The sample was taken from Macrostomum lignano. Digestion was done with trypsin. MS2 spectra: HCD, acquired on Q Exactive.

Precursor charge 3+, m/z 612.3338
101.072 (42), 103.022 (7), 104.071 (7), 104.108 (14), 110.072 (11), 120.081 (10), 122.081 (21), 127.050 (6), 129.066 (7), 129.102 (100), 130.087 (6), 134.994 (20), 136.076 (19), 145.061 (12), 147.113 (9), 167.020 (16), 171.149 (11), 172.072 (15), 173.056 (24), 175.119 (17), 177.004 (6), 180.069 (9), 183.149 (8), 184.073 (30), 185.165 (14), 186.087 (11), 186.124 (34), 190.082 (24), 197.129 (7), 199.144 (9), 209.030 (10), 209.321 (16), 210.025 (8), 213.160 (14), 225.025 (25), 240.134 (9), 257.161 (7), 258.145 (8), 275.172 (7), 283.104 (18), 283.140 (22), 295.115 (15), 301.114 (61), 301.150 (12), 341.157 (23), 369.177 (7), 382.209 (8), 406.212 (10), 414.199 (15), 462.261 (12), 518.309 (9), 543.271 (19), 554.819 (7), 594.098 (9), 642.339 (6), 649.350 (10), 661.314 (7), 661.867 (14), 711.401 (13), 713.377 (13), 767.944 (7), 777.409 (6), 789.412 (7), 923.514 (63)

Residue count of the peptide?
Residues: 17.

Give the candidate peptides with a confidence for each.
DGQLVVDGKPIAVHMQK [99%]

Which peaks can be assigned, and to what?
101.072 → imm Q
110.072 → imm H
129.102 → y1-H2O+
130.087 → y1-NH3+
145.061 → a2+
147.113 → y1+
173.056 → b2+
257.161 → y2-H2O+
258.145 → y2-NH3+
275.172 → y2+
283.104 → b3-H2O+
301.114 → b3+
301.150 → internal DGK
406.212 → y3+
414.199 → b4+
462.261 → y8++
518.309 → internal PIAVH
543.271 → y4+
554.819 → y10++
642.339 → y5+
649.350 → internal PIAVHM
661.867 → y12++
711.401 → y13++
713.377 → y6+
767.944 → y14++
923.514 → y8+

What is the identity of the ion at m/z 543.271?
The peak at m/z 543.271 is the ion y4+, which here means the last 4 residues (HMQK), charge 1+.

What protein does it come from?
glyceraldehyde-3-phosphate dehydrogenase (phosphorylating) (A0A1I8I4Y4), residues 290 to 306; it is shared, with other genes numbering 2.

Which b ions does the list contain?
b2, b3 and b4.

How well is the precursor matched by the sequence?
By calculation the m/z is 612.3330, which means an error of +1.3 ppm.